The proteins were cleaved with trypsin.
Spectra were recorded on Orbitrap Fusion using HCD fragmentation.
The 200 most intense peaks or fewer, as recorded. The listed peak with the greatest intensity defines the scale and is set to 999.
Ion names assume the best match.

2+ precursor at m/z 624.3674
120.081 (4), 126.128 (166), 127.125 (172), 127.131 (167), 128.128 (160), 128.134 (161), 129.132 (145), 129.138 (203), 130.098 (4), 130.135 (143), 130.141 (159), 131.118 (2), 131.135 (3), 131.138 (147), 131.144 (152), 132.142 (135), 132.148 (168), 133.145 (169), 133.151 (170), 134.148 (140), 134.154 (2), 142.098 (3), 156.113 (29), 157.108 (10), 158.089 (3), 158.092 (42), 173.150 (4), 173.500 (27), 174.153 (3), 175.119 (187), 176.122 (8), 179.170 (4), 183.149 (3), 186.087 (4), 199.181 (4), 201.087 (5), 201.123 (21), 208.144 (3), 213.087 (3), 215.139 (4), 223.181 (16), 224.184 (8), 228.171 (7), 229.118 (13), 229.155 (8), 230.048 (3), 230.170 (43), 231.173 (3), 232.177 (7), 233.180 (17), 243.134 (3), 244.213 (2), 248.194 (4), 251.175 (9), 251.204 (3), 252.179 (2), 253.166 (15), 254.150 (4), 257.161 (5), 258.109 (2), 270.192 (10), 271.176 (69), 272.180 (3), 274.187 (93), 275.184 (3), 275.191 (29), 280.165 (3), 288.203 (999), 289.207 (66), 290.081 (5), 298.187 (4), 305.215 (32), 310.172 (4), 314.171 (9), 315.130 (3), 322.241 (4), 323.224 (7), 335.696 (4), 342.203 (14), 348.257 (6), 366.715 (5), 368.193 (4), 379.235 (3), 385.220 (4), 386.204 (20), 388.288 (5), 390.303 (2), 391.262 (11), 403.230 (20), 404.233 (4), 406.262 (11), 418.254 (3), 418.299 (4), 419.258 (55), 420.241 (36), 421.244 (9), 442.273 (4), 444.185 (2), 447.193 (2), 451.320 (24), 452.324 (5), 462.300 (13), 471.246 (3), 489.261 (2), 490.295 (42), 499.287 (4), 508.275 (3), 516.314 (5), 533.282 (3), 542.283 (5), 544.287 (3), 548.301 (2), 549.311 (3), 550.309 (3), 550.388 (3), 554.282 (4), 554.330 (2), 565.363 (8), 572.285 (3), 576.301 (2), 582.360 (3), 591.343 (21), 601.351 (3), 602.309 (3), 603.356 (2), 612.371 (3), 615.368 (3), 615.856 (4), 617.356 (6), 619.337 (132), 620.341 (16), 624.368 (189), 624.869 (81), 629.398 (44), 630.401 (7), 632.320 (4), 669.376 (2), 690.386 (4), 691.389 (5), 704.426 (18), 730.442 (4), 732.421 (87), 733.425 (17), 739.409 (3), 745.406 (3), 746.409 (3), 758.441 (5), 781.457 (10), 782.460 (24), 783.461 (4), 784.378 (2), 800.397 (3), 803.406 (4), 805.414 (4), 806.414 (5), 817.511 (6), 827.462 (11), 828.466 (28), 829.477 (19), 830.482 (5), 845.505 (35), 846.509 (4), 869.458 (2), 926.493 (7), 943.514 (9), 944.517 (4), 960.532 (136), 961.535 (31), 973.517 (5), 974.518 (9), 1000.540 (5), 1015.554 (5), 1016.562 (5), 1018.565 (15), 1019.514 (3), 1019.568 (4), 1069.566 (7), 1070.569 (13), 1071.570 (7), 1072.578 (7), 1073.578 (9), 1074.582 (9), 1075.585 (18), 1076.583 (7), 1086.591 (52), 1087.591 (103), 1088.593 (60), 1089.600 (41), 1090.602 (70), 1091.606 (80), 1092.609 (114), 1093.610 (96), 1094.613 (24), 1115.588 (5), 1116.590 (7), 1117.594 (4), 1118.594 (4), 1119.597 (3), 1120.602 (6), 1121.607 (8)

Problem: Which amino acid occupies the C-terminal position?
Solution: Arginine (R).

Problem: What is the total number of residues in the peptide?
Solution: A total of 8 residues.

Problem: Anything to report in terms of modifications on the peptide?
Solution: Yep: a TMTpro tag on the N-terminus.

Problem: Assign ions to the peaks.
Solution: reporter = 126.13, reporter = 127.13, reporter = 127.13, reporter = 128.13, reporter = 128.13, reporter = 129.13, reporter = 129.14, reporter = 130.14, reporter = 130.14, reporter = 131.14, reporter = 131.14, reporter = 131.14, reporter = 132.14, reporter = 132.15, reporter = 133.15, reporter = 133.15, reporter = 134.15, reporter = 134.15, y1-H2O+ = 157.11, y1-NH3+ = 158.09, y1+ = 175.12, y1+ 13C = 176.12, internal AE = 201.09, internal ID-CO = 201.12, internal EL-CO = 215.14, internal ID = 229.12, internal EL = 243.13, y2-H2O+ = 270.19, y2-NH3+ = 271.18, y2-NH3+ 13C = 272.18, y2+ = 288.20, y2+ 13C = 289.21, intact tag = 305.22, internal AEL = 314.17, internal LID = 342.20, y3-H2O+ = 385.22, y3-NH3+ = 386.20, a1+ = 391.26, y3+ = 403.23, y3+ 13C = 404.23, b1+ = 419.26, a2+ = 462.30, internal ELID = 471.25, b2+ = 490.30, y4-NH3+ = 499.29, y4+ = 516.31, a3+ = 591.34, b3-NH3+ = 602.31, y5-NH3+ = 612.37, parent-H2O++ = 615.37, parent-NH3++ = 615.86, b3+ = 619.34, b3+ 13C = 620.34, parent++ = 624.37, parent++ 13C = 624.87, y5+ = 629.40, y5+ 13C = 630.40, a4+ = 704.43, b4+ = 732.42, b4+ 13C = 733.43, y6+ = 758.44, a5+ = 817.51, b5+ = 845.51, b5+ 13C = 846.51, b6-NH3+ = 943.51, b6-NH3+ 13C = 944.52, b6+ = 960.53, b6+ 13C = 961.54

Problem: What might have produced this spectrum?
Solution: (+304.21)-NAELIDLR
Confidence in the match: firm, 99%

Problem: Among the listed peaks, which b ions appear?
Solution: b1, b2, b3, b4, b5 and b6.